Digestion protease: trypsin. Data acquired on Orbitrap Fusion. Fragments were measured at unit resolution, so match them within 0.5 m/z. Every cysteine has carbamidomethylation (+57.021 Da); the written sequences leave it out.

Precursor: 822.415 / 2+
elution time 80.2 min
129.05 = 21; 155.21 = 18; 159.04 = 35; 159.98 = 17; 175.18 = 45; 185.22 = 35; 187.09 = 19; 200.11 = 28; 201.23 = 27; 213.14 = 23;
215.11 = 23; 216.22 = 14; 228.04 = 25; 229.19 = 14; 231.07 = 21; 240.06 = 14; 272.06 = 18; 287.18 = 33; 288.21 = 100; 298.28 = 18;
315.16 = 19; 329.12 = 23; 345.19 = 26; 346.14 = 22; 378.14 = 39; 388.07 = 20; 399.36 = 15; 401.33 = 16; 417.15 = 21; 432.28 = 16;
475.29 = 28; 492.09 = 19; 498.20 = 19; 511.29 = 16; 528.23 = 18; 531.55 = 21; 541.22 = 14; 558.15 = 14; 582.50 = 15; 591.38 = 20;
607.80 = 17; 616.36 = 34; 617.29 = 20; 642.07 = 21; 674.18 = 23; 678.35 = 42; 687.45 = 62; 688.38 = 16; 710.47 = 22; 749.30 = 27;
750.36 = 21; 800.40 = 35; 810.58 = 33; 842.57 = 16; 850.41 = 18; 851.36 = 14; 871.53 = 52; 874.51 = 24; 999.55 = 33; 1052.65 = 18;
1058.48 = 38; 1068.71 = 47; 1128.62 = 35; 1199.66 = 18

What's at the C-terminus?
It is arginine (R).

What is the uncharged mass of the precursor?
The value is 1642.815 Da, the product of (m/z − 1.00728) and 2.

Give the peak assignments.
288.21 y2 or a3 | 687.45 y7 | 871.53 y9 | 175.18 y1 | 1128.62 y11 | 800.40 y8 | 616.36 y6 | 999.55 y10 | 215.11 b2 | 417.15 a4 | 498.20 b5-H2O | 187.09 a2 | 1199.66 y12 | 688.38 y7 iso1

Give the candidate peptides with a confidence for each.
VDTEAEQALAAAADIR (prob. 99%)

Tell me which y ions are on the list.
y1, y6, y7, y8, y9, y10, y11 and y12.

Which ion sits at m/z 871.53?
Peak at m/z 871.53, assigned y9: the last 9 residues (ALAAAADIR), charge 1+.

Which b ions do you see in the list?
b2.

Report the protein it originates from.
Thioredoxin (trx, A0QX15), residues 55 to 70.